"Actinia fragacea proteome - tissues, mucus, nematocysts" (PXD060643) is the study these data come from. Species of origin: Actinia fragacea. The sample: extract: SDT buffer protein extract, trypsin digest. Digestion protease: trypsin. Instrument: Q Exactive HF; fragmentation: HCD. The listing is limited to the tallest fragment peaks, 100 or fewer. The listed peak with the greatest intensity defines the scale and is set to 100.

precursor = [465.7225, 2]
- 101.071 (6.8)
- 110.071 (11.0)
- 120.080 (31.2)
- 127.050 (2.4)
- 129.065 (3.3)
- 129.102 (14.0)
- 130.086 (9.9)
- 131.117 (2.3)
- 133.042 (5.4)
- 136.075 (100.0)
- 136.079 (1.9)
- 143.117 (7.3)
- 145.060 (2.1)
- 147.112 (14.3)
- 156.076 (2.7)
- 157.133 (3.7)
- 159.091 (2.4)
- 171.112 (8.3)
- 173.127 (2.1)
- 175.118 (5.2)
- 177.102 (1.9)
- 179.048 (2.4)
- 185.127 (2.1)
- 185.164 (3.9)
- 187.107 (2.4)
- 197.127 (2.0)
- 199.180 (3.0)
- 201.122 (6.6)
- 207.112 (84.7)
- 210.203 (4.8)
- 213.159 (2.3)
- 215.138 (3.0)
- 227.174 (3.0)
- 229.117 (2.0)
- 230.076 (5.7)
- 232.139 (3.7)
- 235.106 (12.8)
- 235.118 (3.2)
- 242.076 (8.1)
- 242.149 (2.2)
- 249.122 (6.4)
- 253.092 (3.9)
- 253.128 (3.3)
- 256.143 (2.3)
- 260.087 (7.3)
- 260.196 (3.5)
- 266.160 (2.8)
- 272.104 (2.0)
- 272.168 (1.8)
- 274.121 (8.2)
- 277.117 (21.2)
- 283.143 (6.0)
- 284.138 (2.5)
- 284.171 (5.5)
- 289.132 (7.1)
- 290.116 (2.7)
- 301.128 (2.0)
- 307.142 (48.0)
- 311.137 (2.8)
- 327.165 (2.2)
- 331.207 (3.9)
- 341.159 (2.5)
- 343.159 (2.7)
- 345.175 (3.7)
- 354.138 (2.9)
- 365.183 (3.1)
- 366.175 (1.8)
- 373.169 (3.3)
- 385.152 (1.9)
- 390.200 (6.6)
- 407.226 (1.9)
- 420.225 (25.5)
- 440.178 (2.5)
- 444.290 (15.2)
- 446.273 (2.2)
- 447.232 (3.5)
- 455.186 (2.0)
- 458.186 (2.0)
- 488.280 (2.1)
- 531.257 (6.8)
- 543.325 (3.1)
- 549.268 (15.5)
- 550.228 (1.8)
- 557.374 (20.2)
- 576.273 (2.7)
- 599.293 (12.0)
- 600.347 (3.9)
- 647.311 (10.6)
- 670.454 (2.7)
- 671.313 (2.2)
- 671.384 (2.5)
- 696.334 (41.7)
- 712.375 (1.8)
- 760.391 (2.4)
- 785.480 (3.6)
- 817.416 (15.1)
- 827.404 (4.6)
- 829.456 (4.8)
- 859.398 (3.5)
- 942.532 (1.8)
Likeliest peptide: AYFEIC(+57.02)K [99%]
Formula: C43H63N9O12S | Theoretical neutral mass: 929.4317 Da | Precursor mass error: -1.3 ppm | Cleavages seen: 6 of 6 | Precursor neutral mass: 929.430 Da | Termini: one end was not made by the enzyme
Peak annotations: imm. F 120.080 | y1-H2O 129.102 | y1-NH3 130.086 | imm. C(cam) 133.042 | imm. Y 136.075 | y1 147.112 | a2 207.112 | b2 235.106 | int. FE-CO 249.122 | int. IC(+57.02) 274.121 | int. FE 277.117 | int. YF-CO 283.143 | y2-H2O 289.132 | y2-NH3 290.116 | y2 307.142 | int. YF 311.137 | int. FEI 390.200 | y3 420.225 | int. YFE 440.178 | y4-H2O 531.257 | y4 549.268 | int. FEIC(+57.02) 550.228 | y5 696.334 | y6 859.398